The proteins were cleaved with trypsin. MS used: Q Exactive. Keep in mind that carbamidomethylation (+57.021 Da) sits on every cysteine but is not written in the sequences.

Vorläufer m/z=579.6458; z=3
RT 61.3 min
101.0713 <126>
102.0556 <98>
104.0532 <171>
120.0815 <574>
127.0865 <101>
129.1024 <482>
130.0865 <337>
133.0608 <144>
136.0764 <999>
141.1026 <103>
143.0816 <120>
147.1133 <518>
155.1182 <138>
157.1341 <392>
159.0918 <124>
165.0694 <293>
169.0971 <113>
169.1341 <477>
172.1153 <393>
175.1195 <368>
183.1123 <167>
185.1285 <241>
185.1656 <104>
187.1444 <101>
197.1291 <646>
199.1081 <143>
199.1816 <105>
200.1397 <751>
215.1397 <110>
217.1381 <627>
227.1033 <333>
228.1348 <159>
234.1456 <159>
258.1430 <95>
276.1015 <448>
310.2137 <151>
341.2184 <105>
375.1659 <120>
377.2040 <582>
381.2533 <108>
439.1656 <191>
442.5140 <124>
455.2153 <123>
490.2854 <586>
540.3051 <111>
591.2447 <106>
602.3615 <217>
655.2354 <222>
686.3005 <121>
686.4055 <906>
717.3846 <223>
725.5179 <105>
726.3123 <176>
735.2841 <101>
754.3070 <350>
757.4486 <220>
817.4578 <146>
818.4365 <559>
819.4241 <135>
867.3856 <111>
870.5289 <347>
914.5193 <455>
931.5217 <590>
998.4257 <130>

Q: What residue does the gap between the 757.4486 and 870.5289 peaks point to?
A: A residue mass of 113.0841, that of leucine or isoleucine (L/I), matches the observed gap of 113.0803.

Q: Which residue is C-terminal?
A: It is lysine (K).

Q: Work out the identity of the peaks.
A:
136.0764,immonium Y
686.4055,y6
490.2854,y4
377.2040,y3
147.1133,y1
129.1024,y1-H2O
276.1015,b2
754.3070,b6
870.5289,y8
130.0865,y1-NH3
655.2354,b5
757.4486,y7
439.1656,b3
726.3123,a6
104.0532,immonium M
310.2137,int(PVL)
101.0713,immonium Q
375.1659,b3-CH4SO
540.3051,int(PVLTE)
867.3856,b7
591.2447,b5-CH4SO
102.0556,immonium E
258.1430,y2-H2O

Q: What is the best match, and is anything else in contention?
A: M(ox)QYTDVIIAPVLTEK
Confidence: firm

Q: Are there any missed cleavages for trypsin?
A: The peptide contains none.

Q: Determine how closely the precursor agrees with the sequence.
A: +5.1 ppm, based on a calculated m/z of 579.6428.